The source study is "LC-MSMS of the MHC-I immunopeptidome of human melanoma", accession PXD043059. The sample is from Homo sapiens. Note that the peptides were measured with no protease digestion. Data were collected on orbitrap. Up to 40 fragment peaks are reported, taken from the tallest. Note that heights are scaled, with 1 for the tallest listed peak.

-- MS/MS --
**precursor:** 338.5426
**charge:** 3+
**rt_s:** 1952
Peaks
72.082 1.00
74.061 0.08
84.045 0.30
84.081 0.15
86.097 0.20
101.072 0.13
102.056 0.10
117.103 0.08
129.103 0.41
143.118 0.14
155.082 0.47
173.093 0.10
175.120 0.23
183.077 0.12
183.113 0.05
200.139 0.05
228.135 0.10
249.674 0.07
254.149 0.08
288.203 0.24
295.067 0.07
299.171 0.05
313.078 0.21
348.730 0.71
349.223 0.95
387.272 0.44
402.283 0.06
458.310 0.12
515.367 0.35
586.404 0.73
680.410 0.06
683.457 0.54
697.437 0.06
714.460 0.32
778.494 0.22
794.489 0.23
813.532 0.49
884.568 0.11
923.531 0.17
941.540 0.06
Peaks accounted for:
175.120  y1
288.203  y2
387.272  y3
515.367  y4
586.404  y5
714.460  y6
813.532  y7
884.568  y8
249.674  y4-NH3^2
697.437  y6-NH3
349.223  y6-NH3^2
183.077  b2-H2O
102.056  a1
173.093  a2
200.139  int. AK
228.135  int. VQ
299.171  int. AVQ
72.082  immonium V
84.045  immonium E-H2O
84.081  immonium K-NH3
86.097  immonium L/I
101.072  immonium Q
Candidates, best first:
1. EAVQAKVLR (99%)
Mods: none; Elemental formula: C44H80N14O13; Error: +3.0 ppm; Explained intensity: 63%; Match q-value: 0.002; Source protein: Lysine-specific demethylase 2A (KDM2A, Q9Y2K7); Residues whose order the peaks leave open: none